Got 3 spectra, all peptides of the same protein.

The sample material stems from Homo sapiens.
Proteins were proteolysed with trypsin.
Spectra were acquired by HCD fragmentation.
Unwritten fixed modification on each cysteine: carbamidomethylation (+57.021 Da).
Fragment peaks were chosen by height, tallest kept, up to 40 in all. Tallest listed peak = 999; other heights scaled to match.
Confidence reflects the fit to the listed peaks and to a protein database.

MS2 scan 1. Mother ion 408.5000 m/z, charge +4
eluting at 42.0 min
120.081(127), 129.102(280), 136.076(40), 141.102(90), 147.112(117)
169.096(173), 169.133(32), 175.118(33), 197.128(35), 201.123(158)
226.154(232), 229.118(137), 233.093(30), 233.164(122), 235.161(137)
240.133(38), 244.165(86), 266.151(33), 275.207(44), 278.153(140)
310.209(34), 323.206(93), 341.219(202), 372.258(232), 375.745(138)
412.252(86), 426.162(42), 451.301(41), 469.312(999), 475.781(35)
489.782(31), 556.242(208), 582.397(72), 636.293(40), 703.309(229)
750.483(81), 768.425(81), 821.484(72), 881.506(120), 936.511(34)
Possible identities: {"LDLQKPSVPAIPPKK": "99%"}
Fragment assignments: y4 at 469.312; y1-H2O at 129.102; y3 at 372.258; KP internal at 226.154; PA internal at 169.096; a2 at 201.123; y7++ at 375.745; y4++ at 235.161; b2 at 229.118; b8 at 881.506; y1 at 147.112; PPK internal at 323.206; PA-CO internal at 141.102; KPSV internal at 412.252; y7 at 750.483; y5 at 582.397; y2 at 275.207; y4-H2O at 451.301; VP internal at 197.128; VP-CO internal at 169.133; b9++ at 489.782

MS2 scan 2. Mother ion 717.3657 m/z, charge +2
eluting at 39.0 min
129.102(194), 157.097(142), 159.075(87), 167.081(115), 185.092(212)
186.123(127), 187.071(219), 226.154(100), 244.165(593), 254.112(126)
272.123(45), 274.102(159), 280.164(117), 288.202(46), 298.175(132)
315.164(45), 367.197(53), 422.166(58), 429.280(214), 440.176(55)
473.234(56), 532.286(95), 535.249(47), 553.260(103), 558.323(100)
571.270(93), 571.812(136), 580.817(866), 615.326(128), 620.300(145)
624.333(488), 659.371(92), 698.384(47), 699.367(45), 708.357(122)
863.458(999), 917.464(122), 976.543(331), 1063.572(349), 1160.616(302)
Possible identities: {"AN(+0.98)SPSLFGTEGKPK": "99%"}
Fragment assignments: y8 at 863.458; y11++ at 580.817; y2 at 244.165; y12++ at 624.333; y10 at 1063.572; y9 at 976.543; y11 at 1160.616; b2 at 187.071; y4 at 429.280; SP internal at 185.092; y1-H2O at 129.102; b3 at 274.102; SP-CO internal at 157.097; y11-H2O++ at 571.812; PSL internal at 298.175; y12-H2O++ at 615.326; GK internal at 186.123; SPS-H2O internal at 254.112; parent-H2O++ at 708.357; PSL-H2O internal at 280.164; SP-H2O internal at 167.081; b6-H2O at 553.260; y2-H2O at 226.154; y5 at 558.323; y10++ at 532.286; b6 at 571.270; y6 at 659.371; a2 at 159.075; b5-H2O at 440.176; y7-H2O at 698.384; SPS internal at 272.123; y7-NH3 at 699.367; EGK internal at 315.164

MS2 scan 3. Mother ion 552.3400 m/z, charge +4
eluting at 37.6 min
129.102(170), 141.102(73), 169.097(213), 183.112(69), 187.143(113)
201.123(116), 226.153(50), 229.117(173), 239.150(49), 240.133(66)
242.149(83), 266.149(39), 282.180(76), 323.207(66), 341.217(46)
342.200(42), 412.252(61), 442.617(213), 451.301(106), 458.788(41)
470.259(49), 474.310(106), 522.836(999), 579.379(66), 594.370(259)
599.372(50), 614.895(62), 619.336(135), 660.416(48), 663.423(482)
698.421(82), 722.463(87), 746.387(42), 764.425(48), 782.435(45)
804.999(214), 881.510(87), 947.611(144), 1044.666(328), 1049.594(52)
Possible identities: {"LDLQKPSVPAIPPKKPRPPK": "99%"}
Fragment assignments: y9++ at 522.836; y12++ at 663.423; y9 at 1044.666; y5 at 594.370; y15++ at 804.999; PA internal at 169.097; y12+++ at 442.617; b2 at 229.117; y1-H2O at 129.102; y8 at 947.611; a2 at 201.123; y8++ at 474.310; PPKK internal at 451.301; b8 at 881.510; y6 at 722.463; LQ internal at 242.149; y19+++ at 698.421; PAI internal at 282.180; PA-CO internal at 141.102; y3-H2O at 323.207; y10++ at 579.379; y11++ at 614.895; KPSV internal at 412.252; b10 at 1049.594; y2-H2O at 226.153; b4 at 470.259; b7-H2O at 764.425; y3 at 341.217; b7 at 782.435; b3 at 342.200

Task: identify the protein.
SH3 domain-containing kinase-binding protein 1 (SH3KBP1, Q96B97).

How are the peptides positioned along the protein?
LDLQKPSVPAIPPKK (388-402), LDLQKPSVPAIPPKKPRPPK (388-407), ANSPSLFGTEGKPK (585-598).

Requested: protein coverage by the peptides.
The sequence coverage is 34 of 665 residues, equal to 5%.